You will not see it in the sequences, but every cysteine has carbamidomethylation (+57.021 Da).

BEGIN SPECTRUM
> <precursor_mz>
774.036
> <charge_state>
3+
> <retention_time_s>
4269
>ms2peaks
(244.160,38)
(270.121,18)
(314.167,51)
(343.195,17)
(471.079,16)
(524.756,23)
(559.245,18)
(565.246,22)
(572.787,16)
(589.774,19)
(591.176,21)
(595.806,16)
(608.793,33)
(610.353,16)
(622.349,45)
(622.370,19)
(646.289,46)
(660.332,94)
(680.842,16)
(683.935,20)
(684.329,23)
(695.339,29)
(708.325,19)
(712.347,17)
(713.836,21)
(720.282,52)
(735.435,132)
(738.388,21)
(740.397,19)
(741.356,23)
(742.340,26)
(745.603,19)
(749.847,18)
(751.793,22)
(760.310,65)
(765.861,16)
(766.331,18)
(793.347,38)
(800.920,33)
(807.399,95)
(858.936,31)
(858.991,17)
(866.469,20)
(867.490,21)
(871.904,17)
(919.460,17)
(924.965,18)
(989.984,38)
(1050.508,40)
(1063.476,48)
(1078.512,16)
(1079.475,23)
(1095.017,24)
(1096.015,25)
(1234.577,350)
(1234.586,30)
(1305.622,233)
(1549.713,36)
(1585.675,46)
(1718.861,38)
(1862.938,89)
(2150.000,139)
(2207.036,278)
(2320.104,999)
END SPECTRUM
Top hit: LGGDDFDQKVTDYMLAEFKK
Posterior probability: 90%
Theoretical neutral mass: 2319.1093 Da; Share of listed intensity explained: 51%; Cleavages seen: 9 of 19; Neutral mass: 2319.086 Da; Residues the ladder does not order: G3-D5, F6-D7, Q8-T11, A16-K20
Fragment matches: 572.787 is y_9²⁺ | 622.349 is y_5 | 646.289 is b_12²⁺ | 720.282 is b_7 | 735.435 is y_6 | 793.347 is b_14²⁺ | 800.920 is y_13²⁺ | 866.469 is y_7 | 1078.512 is b_19-H2O²⁺ | 1095.017 is y_19-H2O²⁺ | 1585.675 is b_14 | 1862.938 is y_15 | 2150.000 is y_18 | 2207.036 is y_19 | 2320.104 is precursor
Another precursor seems to contribute: EIAPSGWFGPFDPK (2+, m/z 774.37): 314.167 is b_3 | 660.332 is y_6 | 741.356 is b_7 | 807.399 is y_7 | 1234.586 is y_11 | 1305.622 is y_12

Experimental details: Cleaved with trypsin.